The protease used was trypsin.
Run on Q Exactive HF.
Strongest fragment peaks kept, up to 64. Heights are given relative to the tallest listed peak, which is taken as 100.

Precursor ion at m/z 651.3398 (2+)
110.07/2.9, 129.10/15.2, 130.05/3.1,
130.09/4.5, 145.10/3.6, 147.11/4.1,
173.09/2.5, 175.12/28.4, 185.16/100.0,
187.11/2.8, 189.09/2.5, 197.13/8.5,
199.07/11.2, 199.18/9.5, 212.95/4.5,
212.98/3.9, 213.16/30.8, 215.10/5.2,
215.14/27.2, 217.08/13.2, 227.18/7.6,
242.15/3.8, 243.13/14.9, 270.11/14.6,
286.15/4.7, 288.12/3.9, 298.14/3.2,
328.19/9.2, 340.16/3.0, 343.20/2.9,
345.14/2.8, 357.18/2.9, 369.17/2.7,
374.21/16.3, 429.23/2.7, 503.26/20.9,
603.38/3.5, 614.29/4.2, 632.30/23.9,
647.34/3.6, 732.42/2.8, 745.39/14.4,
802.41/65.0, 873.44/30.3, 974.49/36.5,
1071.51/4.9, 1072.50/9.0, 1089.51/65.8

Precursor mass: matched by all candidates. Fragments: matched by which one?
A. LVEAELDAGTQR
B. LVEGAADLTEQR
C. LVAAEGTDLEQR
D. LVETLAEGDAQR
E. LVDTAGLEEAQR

LVDTAGLEEAQR, option E.

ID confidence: 99%
Fragment ions: a2 = 185.16, y10 = 1089.51, y7 = 802.41, y9 = 974.49, b2 = 213.16, y8 = 873.44, y1 = 175.12, int. LE-CO = 215.14, y5 = 632.30, y4 = 503.26, y3 = 374.21, int. LE = 243.13, int. DTA-H2O = 270.11, y6 = 745.39, int. DT = 217.08, int. DT-H2O = 199.07, b3 = 328.19, int. VD = 215.10, y10-H2O = 1071.51, y2-NH3 = 286.15, y5-H2O = 614.29, int. DTA = 288.12, int. AGL = 242.15, int. TA-CO = 145.10, int. TAGL = 343.20, int. VD-CO = 187.11, int. DTAG = 345.14, b4 = 429.23, int. DT-CO = 189.09, int. TA = 173.09